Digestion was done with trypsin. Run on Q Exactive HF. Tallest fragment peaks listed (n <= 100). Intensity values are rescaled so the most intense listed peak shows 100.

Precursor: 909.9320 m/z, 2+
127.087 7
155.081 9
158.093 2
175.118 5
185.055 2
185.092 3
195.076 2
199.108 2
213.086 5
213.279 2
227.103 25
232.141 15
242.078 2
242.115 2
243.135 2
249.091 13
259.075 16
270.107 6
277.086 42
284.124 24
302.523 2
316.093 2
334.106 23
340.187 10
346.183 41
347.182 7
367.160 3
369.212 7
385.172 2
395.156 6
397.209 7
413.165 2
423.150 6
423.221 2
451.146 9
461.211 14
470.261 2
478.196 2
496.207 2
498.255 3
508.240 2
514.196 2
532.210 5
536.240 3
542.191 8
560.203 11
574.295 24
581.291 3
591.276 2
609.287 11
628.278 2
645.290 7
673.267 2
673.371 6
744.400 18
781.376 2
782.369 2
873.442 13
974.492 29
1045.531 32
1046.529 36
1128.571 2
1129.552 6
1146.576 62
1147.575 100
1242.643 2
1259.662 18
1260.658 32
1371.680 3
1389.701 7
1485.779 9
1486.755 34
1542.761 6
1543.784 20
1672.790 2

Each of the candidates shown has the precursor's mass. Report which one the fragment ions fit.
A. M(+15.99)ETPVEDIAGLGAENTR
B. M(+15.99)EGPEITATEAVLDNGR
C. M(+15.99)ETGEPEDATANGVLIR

Best fit: B
b and y ions matched: 3 for A, 14 for B and 3 for C.

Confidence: 0.99
Explained peaks: y1 +R at 175.118, y2 +G at 232.141, y3 +N at 346.183, y4 +D at 461.211, y5 +L at 574.295, y7 +AV at 744.400, y8 +E at 873.442, y9 +T at 974.492, y10 +A at 1045.531, y11 +T at 1146.576, y12 +I at 1259.662, b2 +M(+15.99)E at 277.086, b3 +G at 334.106, b5 +PE at 560.203, y1-NH3 at 158.093, y11-H2O at 1128.571, y11-NH3 at 1129.552, y12-NH3 at 1242.643, y13-NH3 at 1371.680, b2-CH4SO at 213.086, b2-H2O at 259.075, b3-CH4SO at 270.107, b3-H2O at 316.093, b4-CH4SO at 367.160, b5-CH4SO at 496.207, b5-H2O at 542.191, b6-CH4SO at 609.287, b8-CH4SO at 781.376, a2 at 249.091, a5 at 532.210, internal-GP-CO at 127.087, internal-GP at 155.081, internal-PE-CO at 199.108, internal-PE at 227.103, internal-EI at 243.135, internal-EGP at 284.124, internal-PEI at 340.187, internal-GPEI at 397.209, internal-EGPE at 413.165, y10 isotope at 1046.529